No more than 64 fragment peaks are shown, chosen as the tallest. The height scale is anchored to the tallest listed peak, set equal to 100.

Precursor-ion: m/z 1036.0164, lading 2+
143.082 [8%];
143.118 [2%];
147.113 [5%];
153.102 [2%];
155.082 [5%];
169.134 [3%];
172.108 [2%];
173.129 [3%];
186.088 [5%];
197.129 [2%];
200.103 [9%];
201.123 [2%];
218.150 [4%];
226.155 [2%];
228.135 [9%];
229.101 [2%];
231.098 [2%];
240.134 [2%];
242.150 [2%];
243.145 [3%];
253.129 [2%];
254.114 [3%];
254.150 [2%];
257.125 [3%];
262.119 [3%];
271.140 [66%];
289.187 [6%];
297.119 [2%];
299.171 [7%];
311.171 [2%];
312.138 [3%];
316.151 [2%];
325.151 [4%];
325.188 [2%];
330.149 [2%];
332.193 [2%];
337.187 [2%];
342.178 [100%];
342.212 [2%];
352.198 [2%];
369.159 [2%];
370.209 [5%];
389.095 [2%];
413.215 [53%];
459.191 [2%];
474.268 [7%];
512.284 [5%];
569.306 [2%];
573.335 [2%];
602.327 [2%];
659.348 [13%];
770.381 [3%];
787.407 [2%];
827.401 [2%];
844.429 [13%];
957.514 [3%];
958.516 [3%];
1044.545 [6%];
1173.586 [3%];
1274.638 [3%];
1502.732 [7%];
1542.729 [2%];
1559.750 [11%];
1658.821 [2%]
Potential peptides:
- VQAAVGPM[+15.9949]TENLGQGQGQAAK (0.99)
Intensity explained: 21%
Order taken from the database: V1-Q2, V5-M8, T9-N11, G17-Q18
What each peak is: y1 147.113, y2-NH3 201.123, y2 218.150, b2 228.135, y3 289.187, b3 299.171, a4 342.212, b4-H2O 352.198, b4 370.209, y5 474.268, y6 602.327, y7 659.348, b8 770.381, y8 787.407, y9-NH3 827.401, y9 844.429, y10 957.514, y10+i 958.516

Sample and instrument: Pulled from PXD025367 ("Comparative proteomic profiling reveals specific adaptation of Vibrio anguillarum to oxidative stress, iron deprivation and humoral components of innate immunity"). Cultures in LB with 2% salt (LBs20) at 25°C harvested at several OD600 values or grown in M9va with salmon serum; pellet and secretome separated, bead homogenization, TCA precipitation, trypsin digestion, nanoLC-MS/MS on Ultimate 3000 with Q Exactive. Experimental condition: organism: Vibrio anguillarum. Proteolysis: trypsin. Fragmentation was carried out by HCD, with Q Exactive as the instrument.